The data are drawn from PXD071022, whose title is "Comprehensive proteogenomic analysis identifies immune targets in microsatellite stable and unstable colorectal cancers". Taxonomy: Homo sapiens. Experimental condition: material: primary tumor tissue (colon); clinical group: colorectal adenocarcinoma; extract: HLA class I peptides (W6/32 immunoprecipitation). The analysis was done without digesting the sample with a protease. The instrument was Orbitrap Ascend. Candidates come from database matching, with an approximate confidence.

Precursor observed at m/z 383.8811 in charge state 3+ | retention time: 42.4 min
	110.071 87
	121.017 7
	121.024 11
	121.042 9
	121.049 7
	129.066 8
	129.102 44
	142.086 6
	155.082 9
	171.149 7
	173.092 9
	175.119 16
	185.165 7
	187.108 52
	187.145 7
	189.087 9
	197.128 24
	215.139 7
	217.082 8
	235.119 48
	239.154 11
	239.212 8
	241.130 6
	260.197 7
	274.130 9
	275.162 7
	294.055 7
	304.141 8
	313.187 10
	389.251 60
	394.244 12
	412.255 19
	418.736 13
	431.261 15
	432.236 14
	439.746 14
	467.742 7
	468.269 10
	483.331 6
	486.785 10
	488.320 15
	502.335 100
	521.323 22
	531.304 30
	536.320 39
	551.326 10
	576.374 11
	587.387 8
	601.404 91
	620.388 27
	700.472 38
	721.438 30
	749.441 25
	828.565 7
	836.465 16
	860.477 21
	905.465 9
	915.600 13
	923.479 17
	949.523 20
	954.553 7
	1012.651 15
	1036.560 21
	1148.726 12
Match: DVVDGKYVVR (prob. 0.90)
Mods: none; Mass error: +2.2 ppm; Share of listed intensity explained: 14%; Backbone bonds with an ion: 5 of 9; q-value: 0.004; Species: Homo sapiens; Observed mass: 1148.621 Da
Matched peaks:
175.119  y1
187.108  a2
418.736  y7^2
468.269  y8^2
536.320  y4
721.438  y6
836.465  y7
Likely co-fragmented peptide: HPSKVVITRL (3+, m/z 383.91): b2 235.119, y3 389.251, y4 502.335, y5 601.404, y6 700.472, y7 828.565, y8 915.600, y9 1012.651